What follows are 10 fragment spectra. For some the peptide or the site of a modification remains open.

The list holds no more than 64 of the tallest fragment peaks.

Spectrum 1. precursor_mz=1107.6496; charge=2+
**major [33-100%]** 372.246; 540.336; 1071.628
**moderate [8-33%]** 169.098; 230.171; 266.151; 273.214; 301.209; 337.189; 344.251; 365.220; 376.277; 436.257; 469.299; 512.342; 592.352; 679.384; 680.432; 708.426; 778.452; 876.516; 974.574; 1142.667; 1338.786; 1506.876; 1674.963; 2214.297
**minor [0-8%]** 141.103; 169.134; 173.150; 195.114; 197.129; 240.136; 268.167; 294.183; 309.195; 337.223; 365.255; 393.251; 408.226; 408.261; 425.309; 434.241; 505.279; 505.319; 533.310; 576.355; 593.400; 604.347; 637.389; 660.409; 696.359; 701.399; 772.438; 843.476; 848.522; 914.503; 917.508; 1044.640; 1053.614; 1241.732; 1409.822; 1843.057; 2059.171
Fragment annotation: {"y(1) +K(+229.16)": 376.277, "y(2) +E": 505.319, "y(3) +S": 592.352, "y(4) +S": 679.384, "y(5) +V": 778.452, "y(7) +PV": 974.574, "y(8) +P": 1071.628, "y(9) +A": 1142.667, "y(10) +V": 1241.732, "y(11) +P": 1338.786, "y(12) +A": 1409.822, "y(13) +P": 1506.876, "y(15) +PA": 1674.963, "y(17) +PA": 1843.057, "b(1) +(+229.16)-A": 301.209, "b(2) +A": 372.246, "b(3) +P": 469.299, "b(4) +A": 540.336, "b(5) +P": 637.389, "b(6) +A": 708.426, "b(8) +PA": 876.516, "y(8)-H2O": 1053.614, "a(1)": 273.214, "a(2)": 344.251, "a(4)": 512.342, "a(6)": 680.432, "a(8)": 848.522, "precursor": 2214.297, "int. AP-CO": 141.103, "int. AP": 169.098, "int. PV-CO": 169.134, "int. PP": 195.114, "int. PV": 197.129, "int. APA": 240.136, "int. PAP": 266.151, "int. APV": 268.167, "int. PPV": 294.183, "int. APAP": 337.189, "int. PAPV": 365.220, "int. PPVV": 393.251, "int. PAPAP": 434.241, "int. PAPVA": 436.257, "int. PAPAPA": 505.279, "int. PAPAPV": 533.310, "intact tag": 230.171}
Peptide matches:
1. (+229.16)-AAPAPAPAPVAPPVVSSEK(+229.16): 0.99
Chemical formula: C96[13C]8H170N22[15N]2O28
Backbone bonds with an ion: 17 of 18

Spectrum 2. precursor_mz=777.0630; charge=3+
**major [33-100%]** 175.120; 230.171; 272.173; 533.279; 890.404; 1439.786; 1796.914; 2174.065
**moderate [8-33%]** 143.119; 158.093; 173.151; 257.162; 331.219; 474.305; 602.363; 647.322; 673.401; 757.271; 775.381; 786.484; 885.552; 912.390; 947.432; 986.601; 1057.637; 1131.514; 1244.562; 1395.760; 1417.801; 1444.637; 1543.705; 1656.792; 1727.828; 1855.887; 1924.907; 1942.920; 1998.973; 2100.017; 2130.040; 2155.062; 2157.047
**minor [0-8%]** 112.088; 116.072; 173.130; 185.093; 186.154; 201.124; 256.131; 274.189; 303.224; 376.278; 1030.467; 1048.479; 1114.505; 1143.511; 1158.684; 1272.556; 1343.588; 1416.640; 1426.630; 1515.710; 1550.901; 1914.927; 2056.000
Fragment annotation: none made
Peptide matches: none found

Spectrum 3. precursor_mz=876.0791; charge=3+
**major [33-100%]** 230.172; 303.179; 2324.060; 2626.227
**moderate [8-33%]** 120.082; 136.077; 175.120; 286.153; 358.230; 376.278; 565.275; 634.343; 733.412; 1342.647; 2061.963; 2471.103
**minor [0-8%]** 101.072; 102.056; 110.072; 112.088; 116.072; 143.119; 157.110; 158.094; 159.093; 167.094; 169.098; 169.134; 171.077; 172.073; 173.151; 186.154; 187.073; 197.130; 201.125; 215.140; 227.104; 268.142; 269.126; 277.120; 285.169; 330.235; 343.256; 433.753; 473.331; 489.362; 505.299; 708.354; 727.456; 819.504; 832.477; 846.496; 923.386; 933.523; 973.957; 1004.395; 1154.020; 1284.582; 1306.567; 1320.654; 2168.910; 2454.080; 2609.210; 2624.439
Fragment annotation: {"y(1) +R": 175.120, "y(2) +Q": 303.179, "y(4) +FD": 565.275, "y(8)": 923.386, "y(11) +TFL": 1284.582, "b(1) +(+229.16)-Q": 358.230, "b(2) +F": 505.299, "b(3) +E": 634.343, "b(4) +V": 733.412, "b(5) +L": 846.496, "b(6) +S": 933.523, "b(10)": 1342.647, "b(17)": 2061.963, "b(19) +FD": 2324.060, "y(1)-H2O": 157.110, "y(1)-NH3": 158.094, "y(2)-H2O": 285.169, "y(2)-NH3": 286.153, "a(1)": 330.235, "precursor": 2626.227, "int. NG": 172.073, "int. GE": 187.073, "int. LS": 201.125, "int. FE": 277.120, "imm(Q)": 101.072, "imm(E)": 102.056, "imm(R-NH3)": 112.088, "imm(F)": 120.082, "intact tag": 230.172}
Peptide matches:
1. (+229.16)-QFEVLSTNGDTFLGGEDFDQR + a sodium ion in place of a proton (+21.982 Da) (site open): 0.90

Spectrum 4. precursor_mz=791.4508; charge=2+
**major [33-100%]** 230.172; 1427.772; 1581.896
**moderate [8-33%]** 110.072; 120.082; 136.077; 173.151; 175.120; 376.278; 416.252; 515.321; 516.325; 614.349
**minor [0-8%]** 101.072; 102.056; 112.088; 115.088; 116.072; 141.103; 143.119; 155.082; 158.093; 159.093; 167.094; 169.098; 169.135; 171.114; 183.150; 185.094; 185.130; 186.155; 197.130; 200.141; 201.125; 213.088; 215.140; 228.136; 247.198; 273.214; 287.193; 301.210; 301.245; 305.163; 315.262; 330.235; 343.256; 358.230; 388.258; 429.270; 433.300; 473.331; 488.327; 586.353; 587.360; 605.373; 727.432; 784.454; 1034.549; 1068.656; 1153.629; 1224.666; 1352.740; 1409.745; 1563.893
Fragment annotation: {"y(1) +R": 175.120, "y(10)": 1153.629, "y(11) +A": 1224.666, "b(1) +(+229.16)-G": 287.193, "b(2) +A": 358.230, "b(3) +A": 429.270, "b(5) +GQ": 614.349, "b(6) +I": 727.432, "b(7) +G": 784.454, "b(9) +YS": 1034.549, "y(1)-NH3": 158.093, "y(2)-NH3": 305.163, "a(2)": 330.235, "a(5)": 586.353, "precursor": 1581.896, "imm(Q)": 101.072, "imm(R-NH3)": 112.088, "imm(F)": 120.082, "imm(Y)": 136.077, "intact tag": 230.172}
Peptide matches:
1. (+229.16)-GAAGQIGYSLLFR: 0.99
Chemical formula: C70[13C]4H117N18[15N]O19
Backbone bonds with an ion: 8 of 12

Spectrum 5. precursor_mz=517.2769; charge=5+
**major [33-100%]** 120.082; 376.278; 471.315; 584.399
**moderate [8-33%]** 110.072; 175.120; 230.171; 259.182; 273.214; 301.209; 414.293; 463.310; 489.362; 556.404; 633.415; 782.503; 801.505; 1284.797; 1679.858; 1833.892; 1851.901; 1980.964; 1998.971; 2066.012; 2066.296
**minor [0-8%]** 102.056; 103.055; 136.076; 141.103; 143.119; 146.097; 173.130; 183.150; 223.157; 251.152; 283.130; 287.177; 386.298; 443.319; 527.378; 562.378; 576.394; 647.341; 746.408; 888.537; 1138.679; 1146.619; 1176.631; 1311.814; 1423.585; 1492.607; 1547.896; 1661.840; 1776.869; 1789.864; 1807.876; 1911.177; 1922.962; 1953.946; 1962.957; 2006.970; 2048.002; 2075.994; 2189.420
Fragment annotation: {"y(1) +K(+229.16)": 376.278, "y(2) +I": 489.362, "y(3) +S": 576.394, "y(4) +G": 633.415, "y(6) +PA": 801.505, "y(7) +S": 888.537, "y(9) +HI": 1138.679, "y(14)": 1679.858, "y(16) +GD": 1851.901, "y(17) +F": 1998.971, "b(1) +(+229.16)-A": 301.209, "b(2) +L": 414.293, "b(3) +G": 471.315, "b(4) +I": 584.399, "b(18)": 2006.970, "y(14)-H2O": 1661.840, "y(15)-H2O": 1776.869, "y(16)-H2O": 1833.892, "y(17)-H2O": 1980.964, "b(19)-H2O": 2075.994, "a(1)": 273.214, "a(2)": 386.298, "a(3)": 443.319, "a(4)": 556.404, "int. HI-CO": 223.157, "int. HI": 251.152, "imm(H)": 110.072, "imm(F)": 120.082, "intact tag": 230.171}
Peptide matches:
1. (+229.16)-ALGIFGDSVTTDHISPAGSIK(+229.16) with a calcium ion in place of two protons (+37.947 Da); the site is not settled: 0.90

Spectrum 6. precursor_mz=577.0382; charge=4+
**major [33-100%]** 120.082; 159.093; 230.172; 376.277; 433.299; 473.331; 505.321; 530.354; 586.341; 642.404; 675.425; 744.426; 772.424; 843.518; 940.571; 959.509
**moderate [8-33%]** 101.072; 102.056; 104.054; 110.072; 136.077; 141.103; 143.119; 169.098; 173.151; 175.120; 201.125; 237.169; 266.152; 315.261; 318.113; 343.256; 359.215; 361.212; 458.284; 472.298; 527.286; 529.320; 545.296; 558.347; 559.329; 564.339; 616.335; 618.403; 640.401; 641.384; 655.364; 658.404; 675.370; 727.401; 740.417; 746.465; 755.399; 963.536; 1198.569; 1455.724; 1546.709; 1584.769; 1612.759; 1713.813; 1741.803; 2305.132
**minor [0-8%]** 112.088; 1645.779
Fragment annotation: {"y(1) +K(+229.16)": 376.277, "y(2) +G": 433.299, "y(3) +M": 564.339, "b(1) +(+229.16)-M": 361.212, "b(3) +PS": 545.296, "b(4) +A": 616.335, "b(6) +VG": 772.424, "b(13)": 1612.759, "b(14) +E": 1741.803, "y(4)-H2O": 675.370, "b(3)-H2O": 527.286, "a(6)": 744.426, "a(13)": 1584.769, "a(14)": 1713.813, "precursor": 2305.132, "int. EMG": 318.113, "imm(Q)": 101.072, "imm(E)": 102.056, "imm(M)": 104.054, "imm(Y)": 136.077, "intact tag": 230.172}
Peptide matches:
1. (+229.16)-MPSAVGYQPTLAEEMGK(+229.16) plus a calcium ion in place of two protons (+37.947 Da), site not determined: 0.90

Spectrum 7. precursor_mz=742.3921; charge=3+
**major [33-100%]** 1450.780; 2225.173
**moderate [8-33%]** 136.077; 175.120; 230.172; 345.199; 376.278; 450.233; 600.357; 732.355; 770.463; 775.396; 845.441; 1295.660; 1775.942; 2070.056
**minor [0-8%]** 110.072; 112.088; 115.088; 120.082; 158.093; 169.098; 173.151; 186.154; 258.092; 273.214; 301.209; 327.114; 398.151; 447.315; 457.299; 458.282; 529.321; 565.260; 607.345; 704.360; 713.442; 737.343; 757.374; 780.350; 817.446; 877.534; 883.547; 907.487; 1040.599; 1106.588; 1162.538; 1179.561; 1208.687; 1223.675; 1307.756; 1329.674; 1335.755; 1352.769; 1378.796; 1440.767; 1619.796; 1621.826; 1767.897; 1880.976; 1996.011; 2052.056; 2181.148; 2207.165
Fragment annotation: {"y(1) +R": 175.120, "y(4) +STS": 450.233, "y(5) +D": 565.260, "y(7) +PL": 775.396, "y(11)": 1179.561, "y(17)": 1767.897, "y(18) +I": 1880.976, "b(1) +(+229.16)-D": 345.199, "b(2) +I": 458.282, "b(3) +A": 529.321, "b(4) +A": 600.357, "b(5) +L": 713.442, "b(6) +G": 770.463, "b(7) +I": 883.547, "b(12)": 1450.780, "b(15) +PLD": 1775.942, "y(1)-NH3": 158.093, "y(11)-NH3": 1162.538, "precursor": 2225.173, "int. PA": 169.098, "imm(R-NH3)": 112.088, "imm(Y)": 136.077, "intact tag": 230.172}
Peptide matches:
1. (+229.16)-DIAALGIYPAVDPLDSTSR plus a sodium ion in place of a proton (+21.982 Da), site not determined: 0.90

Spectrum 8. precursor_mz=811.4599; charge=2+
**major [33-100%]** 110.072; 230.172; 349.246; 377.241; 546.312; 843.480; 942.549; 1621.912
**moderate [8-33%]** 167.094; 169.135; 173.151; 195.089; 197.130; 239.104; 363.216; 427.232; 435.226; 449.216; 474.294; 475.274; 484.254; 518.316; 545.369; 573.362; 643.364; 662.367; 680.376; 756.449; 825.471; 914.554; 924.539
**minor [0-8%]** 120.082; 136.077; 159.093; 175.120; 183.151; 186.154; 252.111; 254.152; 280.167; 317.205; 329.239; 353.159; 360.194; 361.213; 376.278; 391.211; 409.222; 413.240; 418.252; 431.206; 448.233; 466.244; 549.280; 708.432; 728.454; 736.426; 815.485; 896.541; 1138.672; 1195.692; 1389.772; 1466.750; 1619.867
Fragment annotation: {"y(4)": 427.232, "y(5) +G": 484.254, "y(7) +PV": 680.376, "b(1) +(+229.16)-S": 317.205, "b(2) +T": 418.252, "b(3) +G": 475.274, "b(4) +A": 546.312, "b(5) +P": 643.364, "b(6) +I": 756.449, "b(7) +S": 843.480, "b(8) +V": 942.549, "b(10) +PV": 1138.672, "b(11) +G": 1195.692, "b(13) +HG": 1389.772, "y(4)-H2O": 409.222, "y(5)-H2O": 466.244, "y(7)-H2O": 662.367, "b(7)-H2O": 825.471, "b(8)-H2O": 924.539, "a(4)": 518.316, "a(6)": 728.454, "a(7)": 815.485, "a(8)": 914.554, "precursor": 1621.912, "int. GHG": 252.111, "int. PVG": 254.152, "int. GHGT": 353.159, "int. PVGH": 391.211, "int. PVGHG": 448.233, "int. PVGHGT": 549.280, "imm(H)": 110.072, "intact tag": 230.172}
Peptide matches:
1. (+229.16)-STGAPISVPVGHGTL: 0.99
Chemical formula: C69[13C]4H121N18[15N]O22
Backbone bonds with an ion: 11 of 14

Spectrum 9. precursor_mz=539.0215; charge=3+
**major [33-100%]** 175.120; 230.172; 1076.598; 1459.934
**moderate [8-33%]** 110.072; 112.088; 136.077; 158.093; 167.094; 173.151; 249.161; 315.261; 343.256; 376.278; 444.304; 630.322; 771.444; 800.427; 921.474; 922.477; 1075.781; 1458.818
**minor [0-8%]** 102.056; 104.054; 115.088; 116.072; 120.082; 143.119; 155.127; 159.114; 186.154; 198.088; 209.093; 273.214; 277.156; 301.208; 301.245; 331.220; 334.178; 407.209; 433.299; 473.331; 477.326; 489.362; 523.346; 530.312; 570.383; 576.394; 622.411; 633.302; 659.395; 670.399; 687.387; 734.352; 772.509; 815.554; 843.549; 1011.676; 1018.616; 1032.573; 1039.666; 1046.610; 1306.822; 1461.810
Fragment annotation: {"y(1) +K(+229.16)": 376.278, "y(2) +T": 477.326, "y(3) +V": 576.394, "y(5) +PV": 772.509, "b(1) +(+229.16)-A": 301.208, "b(4) +GQK(+229.16)": 843.549, "b(6) +PV": 1039.666, "a(1)": 273.214, "a(4)": 815.554, "a(6)": 1011.676, "intact tag": 230.172}
Peptide matches:
1. (+229.16)-AGQK(+229.16)PVVTK(+229.16): 0.70

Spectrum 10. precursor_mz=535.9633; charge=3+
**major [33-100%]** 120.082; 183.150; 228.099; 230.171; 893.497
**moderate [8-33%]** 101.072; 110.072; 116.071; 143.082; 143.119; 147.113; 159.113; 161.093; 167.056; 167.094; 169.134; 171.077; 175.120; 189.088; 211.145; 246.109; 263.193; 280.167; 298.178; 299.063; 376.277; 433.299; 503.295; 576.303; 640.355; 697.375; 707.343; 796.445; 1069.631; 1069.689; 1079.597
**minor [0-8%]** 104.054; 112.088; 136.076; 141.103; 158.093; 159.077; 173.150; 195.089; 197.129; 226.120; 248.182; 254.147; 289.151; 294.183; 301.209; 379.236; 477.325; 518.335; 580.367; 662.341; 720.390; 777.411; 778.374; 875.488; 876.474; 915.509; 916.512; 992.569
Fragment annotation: {"y(1) +R": 175.120, "y(5)": 503.295, "y(6) +H": 640.355, "y(7) +G": 697.375, "y(8) +V": 796.445, "y(9) +P": 893.497, "y(10) +V": 992.569, "y(11) +S": 1079.597, "b(2) +ST": 189.088, "b(3) +G": 246.109, "y(1)-NH3": 158.093, "y(9)-H2O": 875.488, "y(9)-NH3": 876.474, "b(2)-H2O": 171.077, "b(3)-H2O": 228.099, "a(2)": 161.093, "int. GAP": 226.120, "int. PIS-H2O": 280.167, "int. PIS": 298.178, "imm(H)": 110.072, "imm(R-NH3)": 112.088}
Peptide matches:
1. STGAPISVPVGHGTLGR: 0.99
Chemical formula: C69H116N22O22
Backbone bonds with an ion: 10 of 16

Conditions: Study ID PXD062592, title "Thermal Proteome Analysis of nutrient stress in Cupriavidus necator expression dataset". The sample comes from Cupriavidus necator H16. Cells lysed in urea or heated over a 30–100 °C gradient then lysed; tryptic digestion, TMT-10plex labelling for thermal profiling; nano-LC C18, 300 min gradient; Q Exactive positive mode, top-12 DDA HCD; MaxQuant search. Proteins were subjected to digestion with trypsin. The instrument was Q Exactive. Multiply charged fragments may be listed at their singly charged m/z, since the data were charge-deconvoluted.